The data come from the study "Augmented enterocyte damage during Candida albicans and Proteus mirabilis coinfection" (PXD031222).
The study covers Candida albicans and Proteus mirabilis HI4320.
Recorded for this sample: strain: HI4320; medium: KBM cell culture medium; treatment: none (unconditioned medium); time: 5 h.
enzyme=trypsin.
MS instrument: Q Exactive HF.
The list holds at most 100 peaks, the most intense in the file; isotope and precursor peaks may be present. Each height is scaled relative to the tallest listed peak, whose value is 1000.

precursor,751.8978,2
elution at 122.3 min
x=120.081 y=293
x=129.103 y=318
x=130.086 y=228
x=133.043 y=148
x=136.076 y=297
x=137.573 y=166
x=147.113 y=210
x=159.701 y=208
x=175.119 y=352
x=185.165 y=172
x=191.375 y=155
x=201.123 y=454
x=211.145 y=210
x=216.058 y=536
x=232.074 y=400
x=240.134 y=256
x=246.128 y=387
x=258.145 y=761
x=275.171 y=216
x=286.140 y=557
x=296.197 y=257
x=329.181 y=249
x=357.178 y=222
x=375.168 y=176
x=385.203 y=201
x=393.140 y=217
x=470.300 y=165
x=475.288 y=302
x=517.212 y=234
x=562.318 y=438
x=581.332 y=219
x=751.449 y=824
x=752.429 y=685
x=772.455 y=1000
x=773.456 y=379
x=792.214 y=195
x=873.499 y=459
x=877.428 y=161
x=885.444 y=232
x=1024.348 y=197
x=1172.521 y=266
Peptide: N[Deamidated]GLAC[Carbamidomethyl]ITPISSLQK
Match confidence: high, 98%
Modified residues: deamidation on N1 and carbamidomethylation on C5
Mass error: +0.0 ppm
Cleavages seen: 9 of 13
Protein: Succinate dehydrogenase iron-sulfur subunit (sdhB, B4ESQ8)
Order not shown by the fragments: N1-L3, P8-I9, S11-L12
Ions assigned: y1 at 147.113 | y2 at 275.171 | y4 at 475.288 | y5 at 562.318 | y7 at 772.455 | y8 at 873.499 | b3 at 286.140 | b4 at 357.178 | b5 at 517.212 | y1-H2O at 129.103 | y1-NH3 at 130.086 | a3 at 258.145 | a4 at 329.181 | int IS at 201.123 | int PI at 211.145 | int AC[Carbamidomethyl] at 232.074 | int C[Carbamidomethyl]IT at 375.168 | immonium C(cam) at 133.043 | y7 iso1 at 773.456